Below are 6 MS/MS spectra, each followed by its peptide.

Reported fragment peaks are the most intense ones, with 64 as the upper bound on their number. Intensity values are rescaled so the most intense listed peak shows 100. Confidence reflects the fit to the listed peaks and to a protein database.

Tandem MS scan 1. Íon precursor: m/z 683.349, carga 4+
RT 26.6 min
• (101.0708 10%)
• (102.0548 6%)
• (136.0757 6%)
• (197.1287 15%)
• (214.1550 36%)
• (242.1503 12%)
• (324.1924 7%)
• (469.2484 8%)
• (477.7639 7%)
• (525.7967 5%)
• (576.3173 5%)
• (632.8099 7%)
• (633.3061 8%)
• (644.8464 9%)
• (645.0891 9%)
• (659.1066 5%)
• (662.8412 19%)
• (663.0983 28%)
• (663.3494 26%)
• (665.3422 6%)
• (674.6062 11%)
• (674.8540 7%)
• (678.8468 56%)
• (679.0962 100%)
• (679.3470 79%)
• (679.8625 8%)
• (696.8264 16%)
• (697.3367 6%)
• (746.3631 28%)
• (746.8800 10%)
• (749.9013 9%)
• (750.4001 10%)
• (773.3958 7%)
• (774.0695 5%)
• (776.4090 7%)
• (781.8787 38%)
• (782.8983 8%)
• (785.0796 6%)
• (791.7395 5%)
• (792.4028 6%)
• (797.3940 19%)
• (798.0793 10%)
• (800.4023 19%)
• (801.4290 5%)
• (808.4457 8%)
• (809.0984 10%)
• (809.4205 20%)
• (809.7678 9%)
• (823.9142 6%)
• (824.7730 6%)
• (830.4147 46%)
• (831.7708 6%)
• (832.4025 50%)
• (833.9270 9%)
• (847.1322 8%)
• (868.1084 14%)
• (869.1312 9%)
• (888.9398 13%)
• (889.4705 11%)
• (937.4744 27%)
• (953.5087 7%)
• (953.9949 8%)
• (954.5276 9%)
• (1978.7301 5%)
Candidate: QLVAREQEITAVQARM(ox)QASYREH (90%)
Bonds covered: 8 of 22
Peaks accounted for:
• (101.0708 10%) <a1>
• (102.0548 6%) <E immonium>
• (136.0757 6%) <Y immonium>
• (197.1287 15%) <?>
• (214.1550 36%) <a2>
• (242.1503 12%) <b2>
• (324.1924 7%) <b3-NH3>
• (469.2484 8%) <?>
• (477.7639 7%) <?>
• (525.7967 5%) <?>
• (576.3173 5%) <?>
• (632.8099 7%) <?>
• (633.3061 8%) <?>
• (644.8464 9%) <?>
• (645.0891 9%) <?>
• (659.1066 5%) <?>
• (662.8412 19%) <?>
• (663.0983 28%) <?>
• (663.3494 26%) <?>
• (665.3422 6%) <?>
• (674.6062 11%) <?>
• (674.8540 7%) <?>
• (678.8468 56%) <precursor-H2O(4+)>
• (679.0962 100%) <precursor-NH3(4+)>
• (679.3470 79%) <precursor-NH3(4+) M+1>
• (679.8625 8%) <?>
• (696.8264 16%) <y11(2+)>
• (697.3367 6%) <?>
• (746.3631 28%) <y12(2+)>
• (746.8800 10%) <?>
• (749.9013 9%) <?>
• (750.4001 10%) <?>
• (773.3958 7%) <?>
• (774.0695 5%) <?>
• (776.4090 7%) <?>
• (781.8787 38%) <y13(2+)>
• (782.8983 8%) <?>
• (785.0796 6%) <?>
• (791.7395 5%) <?>
• (792.4028 6%) <?>
• (797.3940 19%) <y20(3+)>
• (798.0793 10%) <?>
• (800.4023 19%) <y14-CH4SO(2+)>
• (801.4290 5%) <?>
• (808.4457 8%) <?>
• (809.0984 10%) <?>
• (809.4205 20%) <?>
• (809.7678 9%) <?>
• (823.9142 6%) <?>
• (824.7730 6%) <?>
• (830.4147 46%) <y21(3+)>
• (831.7708 6%) <?>
• (832.4025 50%) <y14(2+)>
• (833.9270 9%) <?>
• (847.1322 8%) <?>
• (868.1084 14%) <y22(3+)>
• (869.1312 9%) <?>
• (888.9398 13%) <y15(2+)>
• (889.4705 11%) <?>
• (937.4744 27%) <b8-NH3>
• (953.5087 7%) <?>
• (953.9949 8%) <?>
• (954.5276 9%) <?>
• (1978.7301 5%) <?>

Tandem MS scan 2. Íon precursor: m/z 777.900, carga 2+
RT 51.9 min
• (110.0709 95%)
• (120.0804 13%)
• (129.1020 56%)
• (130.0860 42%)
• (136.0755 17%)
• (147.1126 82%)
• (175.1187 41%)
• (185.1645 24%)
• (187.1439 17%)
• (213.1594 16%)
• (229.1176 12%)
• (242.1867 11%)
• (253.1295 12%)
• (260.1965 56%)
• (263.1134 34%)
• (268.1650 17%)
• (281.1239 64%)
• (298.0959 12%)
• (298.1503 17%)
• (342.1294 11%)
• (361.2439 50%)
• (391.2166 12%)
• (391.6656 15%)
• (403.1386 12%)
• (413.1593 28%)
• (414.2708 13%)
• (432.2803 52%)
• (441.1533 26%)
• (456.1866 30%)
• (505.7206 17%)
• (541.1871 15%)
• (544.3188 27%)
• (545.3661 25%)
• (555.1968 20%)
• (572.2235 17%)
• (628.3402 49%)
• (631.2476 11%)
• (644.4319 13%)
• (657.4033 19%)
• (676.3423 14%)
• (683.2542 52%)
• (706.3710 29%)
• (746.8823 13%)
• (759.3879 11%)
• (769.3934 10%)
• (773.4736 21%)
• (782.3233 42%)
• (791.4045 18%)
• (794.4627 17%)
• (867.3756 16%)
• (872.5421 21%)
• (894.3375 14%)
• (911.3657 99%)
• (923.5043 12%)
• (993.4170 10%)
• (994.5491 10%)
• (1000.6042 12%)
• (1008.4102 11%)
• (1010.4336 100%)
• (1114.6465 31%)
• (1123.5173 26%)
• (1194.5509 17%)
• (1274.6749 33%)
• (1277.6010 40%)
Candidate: (ac)-THC(cam)NQVEVIATLK (99%)
Bonds covered: 12 of 12
Peaks accounted for:
• (110.0709 95%) <H immonium>
• (120.0804 13%) <?>
• (129.1020 56%) <y1-H2O>
• (130.0860 42%) <y1-NH3>
• (136.0755 17%) <?>
• (147.1126 82%) <y1>
• (175.1187 41%) <?>
• (185.1645 24%) <int(VI-CO)>
• (187.1439 17%) <?>
• (213.1594 16%) <int(VI)>
• (229.1176 12%) <int(VE)>
• (242.1867 11%) <y2-H2O>
• (253.1295 12%) <a2>
• (260.1965 56%) <y2>
• (263.1134 34%) <b2-H2O>
• (268.1650 17%) <?>
• (281.1239 64%) <b2>
• (298.0959 12%) <int(HC(cam))>
• (298.1503 17%) <?>
• (342.1294 11%) <?>
• (361.2439 50%) <y3>
• (391.2166 12%) <?>
• (391.6656 15%) <b6(2+)>
• (403.1386 12%) <int(C(cam)NQ)>
• (413.1593 28%) <a3>
• (414.2708 13%) <y4-H2O>
• (432.2803 52%) <y4>
• (441.1533 26%) <b3>
• (456.1866 30%) <b7(2+)>
• (505.7206 17%) <b8(2+)>
• (541.1871 15%) <?>
• (544.3188 27%) <?>
• (545.3661 25%) <y5>
• (555.1968 20%) <b4>
• (572.2235 17%) <?>
• (628.3402 49%) <?>
• (631.2476 11%) <?>
• (644.4319 13%) <y6>
• (657.4033 19%) <?>
• (676.3423 14%) <?>
• (683.2542 52%) <b5>
• (706.3710 29%) <y12(2+)>
• (746.8823 13%) <?>
• (759.3879 11%) <?>
• (769.3934 10%) <precursor-NH3(2+)>
• (773.4736 21%) <y7>
• (782.3233 42%) <b6>
• (791.4045 18%) <?>
• (794.4627 17%) <?>
• (867.3756 16%) <?>
• (872.5421 21%) <y8>
• (894.3375 14%) <b7-NH3>
• (911.3657 99%) <b7>
• (923.5043 12%) <?>
• (993.4170 10%) <?>
• (994.5491 10%) <?>
• (1000.6042 12%) <y9>
• (1008.4102 11%) <?>
• (1010.4336 100%) <b8>
• (1114.6465 31%) <y10>
• (1123.5173 26%) <b9>
• (1194.5509 17%) <b10>
• (1274.6749 33%) <y11>
• (1277.6010 40%) <b11-H2O>

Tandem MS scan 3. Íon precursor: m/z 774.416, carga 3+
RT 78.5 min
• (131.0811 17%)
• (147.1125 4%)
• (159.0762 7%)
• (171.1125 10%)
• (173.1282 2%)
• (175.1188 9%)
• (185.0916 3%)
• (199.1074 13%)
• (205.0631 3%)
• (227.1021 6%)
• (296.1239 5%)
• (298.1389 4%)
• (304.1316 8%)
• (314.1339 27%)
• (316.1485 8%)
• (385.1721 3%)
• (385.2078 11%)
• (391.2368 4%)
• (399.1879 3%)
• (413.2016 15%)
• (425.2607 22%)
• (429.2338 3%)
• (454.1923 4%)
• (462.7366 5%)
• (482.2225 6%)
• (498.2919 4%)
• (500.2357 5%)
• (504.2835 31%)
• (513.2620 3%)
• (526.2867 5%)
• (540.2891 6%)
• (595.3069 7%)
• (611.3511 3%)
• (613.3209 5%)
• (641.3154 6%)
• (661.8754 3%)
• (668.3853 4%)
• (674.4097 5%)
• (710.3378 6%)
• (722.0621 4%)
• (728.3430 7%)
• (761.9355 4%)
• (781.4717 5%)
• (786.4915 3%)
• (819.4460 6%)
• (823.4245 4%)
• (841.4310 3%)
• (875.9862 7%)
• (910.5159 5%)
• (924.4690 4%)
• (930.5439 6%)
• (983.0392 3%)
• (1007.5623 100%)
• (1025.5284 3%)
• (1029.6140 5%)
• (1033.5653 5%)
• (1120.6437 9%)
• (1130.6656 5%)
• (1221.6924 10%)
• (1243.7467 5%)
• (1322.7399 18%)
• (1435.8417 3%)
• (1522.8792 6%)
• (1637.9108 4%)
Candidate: SAPTDVLDSLTTIPELKDHLR (99%)
Bonds covered: 17 of 20
Peaks accounted for:
• (131.0811 17%) <a2>
• (147.1125 4%) <?>
• (159.0762 7%) <b2>
• (171.1125 10%) <int(PT-CO)>
• (173.1282 2%) <?>
• (175.1188 9%) <y1>
• (185.0916 3%) <?>
• (199.1074 13%) <int(PT)>
• (205.0631 3%) <?>
• (227.1021 6%) <int(PE)>
• (296.1239 5%) <int(PTD-H2O)>
• (298.1389 4%) <int(TDV-H2O)>
• (304.1316 8%) <?>
• (314.1339 27%) <int(PTD)>
• (316.1485 8%) <int(TDV)>
• (385.1721 3%) <int(APTD)>
• (385.2078 11%) <?>
• (391.2368 4%) <y6(2+)>
• (399.1879 3%) <?>
• (413.2016 15%) <int(PTDV)>
• (425.2607 22%) <y3>
• (429.2338 3%) <int(TDVL)>
• (454.1923 4%) <b5-H2O>
• (462.7366 5%) <?>
• (482.2225 6%) <?>
• (498.2919 4%) <?>
• (500.2357 5%) <?>
• (504.2835 31%) <y8(2+)>
• (513.2620 3%) <?>
• (526.2867 5%) <int(PTDVL)>
• (540.2891 6%) <y4>
• (595.3069 7%) <?>
• (611.3511 3%) <y10(2+)>
• (613.3209 5%) <?>
• (641.3154 6%) <int(PTDVLD)>
• (661.8754 3%) <y11(2+)>
• (668.3853 4%) <y5>
• (674.4097 5%) <?>
• (710.3378 6%) <?>
• (722.0621 4%) <?>
• (728.3430 7%) <?>
• (761.9355 4%) <y13(2+)>
• (781.4717 5%) <y6>
• (786.4915 3%) <?>
• (819.4460 6%) <y14(2+)>
• (823.4245 4%) <?>
• (841.4310 3%) <?>
• (875.9862 7%) <y15(2+)>
• (910.5159 5%) <y7>
• (924.4690 4%) <?>
• (930.5439 6%) <?>
• (983.0392 3%) <y17(2+)>
• (1007.5623 100%) <y8>
• (1025.5284 3%) <?>
• (1029.6140 5%) <?>
• (1033.5653 5%) <y18(2+)>
• (1120.6437 9%) <y9>
• (1130.6656 5%) <?>
• (1221.6924 10%) <y10>
• (1243.7467 5%) <?>
• (1322.7399 18%) <y11>
• (1435.8417 3%) <y12>
• (1522.8792 6%) <y13>
• (1637.9108 4%) <y14>

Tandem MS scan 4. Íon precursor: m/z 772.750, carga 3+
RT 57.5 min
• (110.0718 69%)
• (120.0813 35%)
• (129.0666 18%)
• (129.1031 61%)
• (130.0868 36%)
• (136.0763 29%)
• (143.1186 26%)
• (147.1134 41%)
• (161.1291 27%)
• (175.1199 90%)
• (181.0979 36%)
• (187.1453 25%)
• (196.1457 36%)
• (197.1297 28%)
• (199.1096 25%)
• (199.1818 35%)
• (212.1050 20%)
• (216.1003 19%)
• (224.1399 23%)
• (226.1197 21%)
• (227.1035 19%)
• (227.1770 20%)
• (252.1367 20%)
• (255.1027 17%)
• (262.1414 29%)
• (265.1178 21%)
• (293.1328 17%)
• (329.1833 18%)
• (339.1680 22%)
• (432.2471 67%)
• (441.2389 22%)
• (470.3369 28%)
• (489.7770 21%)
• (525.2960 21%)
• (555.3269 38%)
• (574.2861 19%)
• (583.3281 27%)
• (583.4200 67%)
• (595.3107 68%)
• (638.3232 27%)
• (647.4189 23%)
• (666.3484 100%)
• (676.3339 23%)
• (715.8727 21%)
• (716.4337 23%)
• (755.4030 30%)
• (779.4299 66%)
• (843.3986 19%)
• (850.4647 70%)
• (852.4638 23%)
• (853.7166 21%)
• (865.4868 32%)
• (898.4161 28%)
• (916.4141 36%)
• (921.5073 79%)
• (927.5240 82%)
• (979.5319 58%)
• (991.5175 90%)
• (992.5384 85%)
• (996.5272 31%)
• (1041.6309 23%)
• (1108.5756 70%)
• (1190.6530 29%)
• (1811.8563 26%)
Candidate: (carb)-LNVMRIINEPTAAAIAYGLDK (90%)
Bonds covered: 11 of 20
Peaks accounted for:
• (110.0718 69%) <?>
• (120.0813 35%) <?>
• (129.0666 18%) <?>
• (129.1031 61%) <a1>
• (130.0868 36%) <y1-NH3>
• (136.0763 29%) <Y immonium>
• (143.1186 26%) <?>
• (147.1134 41%) <y1>
• (161.1291 27%) <?>
• (175.1199 90%) <?>
• (181.0979 36%) <?>
• (187.1453 25%) <?>
• (196.1457 36%) <?>
• (197.1297 28%) <?>
• (199.1096 25%) <?>
• (199.1818 35%) <?>
• (212.1050 20%) <?>
• (216.1003 19%) <?>
• (224.1399 23%) <?>
• (226.1197 21%) <?>
• (227.1035 19%) <?>
• (227.1770 20%) <?>
• (252.1367 20%) <?>
• (255.1027 17%) <?>
• (262.1414 29%) <y2>
• (265.1178 21%) <?>
• (293.1328 17%) <?>
• (329.1833 18%) <b5(2+)>
• (339.1680 22%) <?>
• (432.2471 67%) <y4>
• (441.2389 22%) <?>
• (470.3369 28%) <?>
• (489.7770 21%) <?>
• (525.2960 21%) <?>
• (555.3269 38%) <?>
• (574.2861 19%) <?>
• (583.3281 27%) <?>
• (583.4200 67%) <?>
• (595.3107 68%) <y5>
• (638.3232 27%) <?>
• (647.4189 23%) <?>
• (666.3484 100%) <y6>
• (676.3339 23%) <?>
• (715.8727 21%) <?>
• (716.4337 23%) <?>
• (755.4030 30%) <?>
• (779.4299 66%) <y7>
• (843.3986 19%) <?>
• (850.4647 70%) <y8>
• (852.4638 23%) <b16-H2O(2+)>
• (853.7166 21%) <?>
• (865.4868 32%) <?>
• (898.4161 28%) <?>
• (916.4141 36%) <?>
• (921.5073 79%) <y9>
• (927.5240 82%) <?>
• (979.5319 58%) <?>
• (991.5175 90%) <?>
• (992.5384 85%) <y10>
• (996.5272 31%) <?>
• (1041.6309 23%) <?>
• (1108.5756 70%) <?>
• (1190.6530 29%) <y12>
• (1811.8563 26%) <?>

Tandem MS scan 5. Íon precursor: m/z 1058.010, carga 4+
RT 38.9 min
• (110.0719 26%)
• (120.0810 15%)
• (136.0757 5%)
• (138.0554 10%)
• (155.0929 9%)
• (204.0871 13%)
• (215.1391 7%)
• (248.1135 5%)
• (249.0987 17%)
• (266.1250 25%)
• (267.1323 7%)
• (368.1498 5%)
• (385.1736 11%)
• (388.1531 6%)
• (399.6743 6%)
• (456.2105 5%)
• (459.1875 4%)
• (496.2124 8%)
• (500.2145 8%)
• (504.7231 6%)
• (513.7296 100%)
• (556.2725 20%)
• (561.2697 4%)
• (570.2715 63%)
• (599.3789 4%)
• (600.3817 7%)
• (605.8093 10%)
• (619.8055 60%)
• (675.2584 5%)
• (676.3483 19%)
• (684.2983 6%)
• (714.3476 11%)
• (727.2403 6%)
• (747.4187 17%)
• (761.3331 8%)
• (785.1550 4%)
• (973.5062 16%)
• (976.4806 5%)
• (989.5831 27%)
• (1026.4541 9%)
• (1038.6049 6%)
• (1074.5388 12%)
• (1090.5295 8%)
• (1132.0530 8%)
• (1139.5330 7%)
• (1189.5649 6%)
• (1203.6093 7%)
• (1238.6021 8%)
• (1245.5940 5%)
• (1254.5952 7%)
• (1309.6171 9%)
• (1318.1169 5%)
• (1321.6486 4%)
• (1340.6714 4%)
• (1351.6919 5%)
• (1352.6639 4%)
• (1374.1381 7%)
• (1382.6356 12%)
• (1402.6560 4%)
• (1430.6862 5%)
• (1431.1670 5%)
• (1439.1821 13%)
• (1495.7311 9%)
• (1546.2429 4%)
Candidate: HQHGSHGGLDIVIIEQEDDSDRHLAQHLNNDRNPLFT picked at isotope +1 (90%)
Bonds covered: 20 of 36
Peaks accounted for:
• (110.0719 26%) <H immonium>
• (120.0810 15%) <F immonium>
• (136.0757 5%) <?>
• (138.0554 10%) <?>
• (155.0929 9%) <?>
• (204.0871 13%) <?>
• (215.1391 7%) <?>
• (248.1135 5%) <b2-H2O>
• (249.0987 17%) <b2-NH3>
• (266.1250 25%) <b2>
• (267.1323 7%) <y2>
• (368.1498 5%) <?>
• (385.1736 11%) <b3-H2O>
• (388.1531 6%) <?>
• (399.6743 6%) <b8(2+)>
• (456.2105 5%) <b9(2+)>
• (459.1875 4%) <?>
• (496.2124 8%) <?>
• (500.2145 8%) <?>
• (504.7231 6%) <b10-H2O(2+)>
• (513.7296 100%) <b10(2+)>
• (556.2725 20%) <?>
• (561.2697 4%) <b11-H2O(2+)>
• (570.2715 63%) <b11(2+)>
• (599.3789 4%) <?>
• (600.3817 7%) <?>
• (605.8093 10%) <?>
• (619.8055 60%) <b12(2+)>
• (675.2584 5%) <?>
• (676.3483 19%) <b13(2+)>
• (684.2983 6%) <b6>
• (714.3476 11%) <?>
• (727.2403 6%) <?>
• (747.4187 17%) <y6>
• (761.3331 8%) <?>
• (785.1550 4%) <?>
• (973.5062 16%) <y16(2+)>
• (976.4806 5%) <y8>
• (989.5831 27%) <?>
• (1026.4541 9%) <b10>
• (1038.6049 6%) <?>
• (1074.5388 12%) <y18(2+)>
• (1090.5295 8%) <y9>
• (1132.0530 8%) <y19(2+)>
• (1139.5330 7%) <b11>
• (1189.5649 6%) <y20(2+)>
• (1203.6093 7%) <y10>
• (1238.6021 8%) <b12>
• (1245.5940 5%) <?>
• (1254.5952 7%) <?>
• (1309.6171 9%) <y22-NH3(2+)>
• (1318.1169 5%) <y22(2+)>
• (1321.6486 4%) <y35(3+)>
• (1340.6714 4%) <y11>
• (1351.6919 5%) <b13>
• (1352.6639 4%) <?>
• (1374.1381 7%) <y23-NH3(2+)>
• (1382.6356 12%) <y23(2+)>
• (1402.6560 4%) <?>
• (1430.6862 5%) <?>
• (1431.1670 5%) <?>
• (1439.1821 13%) <y24(2+)>
• (1495.7311 9%) <y25(2+)>
• (1546.2429 4%) <?>

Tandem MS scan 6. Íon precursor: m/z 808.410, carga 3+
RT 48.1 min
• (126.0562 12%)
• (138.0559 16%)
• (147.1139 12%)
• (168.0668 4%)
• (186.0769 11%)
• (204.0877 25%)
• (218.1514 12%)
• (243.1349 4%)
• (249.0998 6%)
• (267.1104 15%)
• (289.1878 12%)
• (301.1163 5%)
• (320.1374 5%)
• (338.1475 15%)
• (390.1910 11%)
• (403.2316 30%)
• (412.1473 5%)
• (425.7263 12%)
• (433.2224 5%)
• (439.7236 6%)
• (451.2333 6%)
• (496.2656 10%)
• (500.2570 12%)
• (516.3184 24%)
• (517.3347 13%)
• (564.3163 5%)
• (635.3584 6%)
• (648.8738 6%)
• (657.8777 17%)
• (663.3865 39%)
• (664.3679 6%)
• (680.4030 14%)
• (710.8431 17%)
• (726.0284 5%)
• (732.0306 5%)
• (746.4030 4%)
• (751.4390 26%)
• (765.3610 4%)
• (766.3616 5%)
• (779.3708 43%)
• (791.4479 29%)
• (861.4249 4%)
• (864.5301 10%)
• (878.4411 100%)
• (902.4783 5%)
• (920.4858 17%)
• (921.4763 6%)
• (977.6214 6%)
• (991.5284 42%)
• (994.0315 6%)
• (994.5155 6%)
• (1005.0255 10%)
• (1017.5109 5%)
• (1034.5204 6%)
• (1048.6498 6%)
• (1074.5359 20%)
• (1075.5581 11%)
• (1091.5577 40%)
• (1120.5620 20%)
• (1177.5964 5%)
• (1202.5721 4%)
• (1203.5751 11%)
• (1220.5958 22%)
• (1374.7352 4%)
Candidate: (ac)-RLGEHNIEVLEGNEQFINAAK (90%)
Bonds covered: 11 of 20
Peaks accounted for:
• (126.0562 12%) <?>
• (138.0559 16%) <?>
• (147.1139 12%) <y1>
• (168.0668 4%) <?>
• (186.0769 11%) <?>
• (204.0877 25%) <?>
• (218.1514 12%) <y2>
• (243.1349 4%) <?>
• (249.0998 6%) <?>
• (267.1104 15%) <?>
• (289.1878 12%) <y3>
• (301.1163 5%) <int(EGN)>
• (320.1374 5%) <?>
• (338.1475 15%) <?>
• (390.1910 11%) <?>
• (403.2316 30%) <y4>
• (412.1473 5%) <?>
• (425.7263 12%) <?>
• (433.2224 5%) <?>
• (439.7236 6%) <?>
• (451.2333 6%) <?>
• (496.2656 10%) <?>
• (500.2570 12%) <?>
• (516.3184 24%) <y5>
• (517.3347 13%) <?>
• (564.3163 5%) <?>
• (635.3584 6%) <?>
• (648.8738 6%) <?>
• (657.8777 17%) <?>
• (663.3865 39%) <y6>
• (664.3679 6%) <?>
• (680.4030 14%) <?>
• (710.8431 17%) <?>
• (726.0284 5%) <?>
• (732.0306 5%) <?>
• (746.4030 4%) <?>
• (751.4390 26%) <?>
• (765.3610 4%) <?>
• (766.3616 5%) <?>
• (779.3708 43%) <?>
• (791.4479 29%) <y7>
• (861.4249 4%) <?>
• (864.5301 10%) <?>
• (878.4411 100%) <?>
• (902.4783 5%) <y8-H2O>
• (920.4858 17%) <y8>
• (921.4763 6%) <?>
• (977.6214 6%) <?>
• (991.5284 42%) <?>
• (994.0315 6%) <?>
• (994.5155 6%) <?>
• (1005.0255 10%) <?>
• (1017.5109 5%) <y9-NH3>
• (1034.5204 6%) <y9>
• (1048.6498 6%) <?>
• (1074.5359 20%) <y10-NH3>
• (1075.5581 11%) <?>
• (1091.5577 40%) <y10>
• (1120.5620 20%) <?>
• (1177.5964 5%) <?>
• (1202.5721 4%) <y11-H2O>
• (1203.5751 11%) <y11-NH3>
• (1220.5958 22%) <y11>
• (1374.7352 4%) <?>

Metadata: Organism of origin: Homo sapiens. For these spectra the fragmentation method was HCD.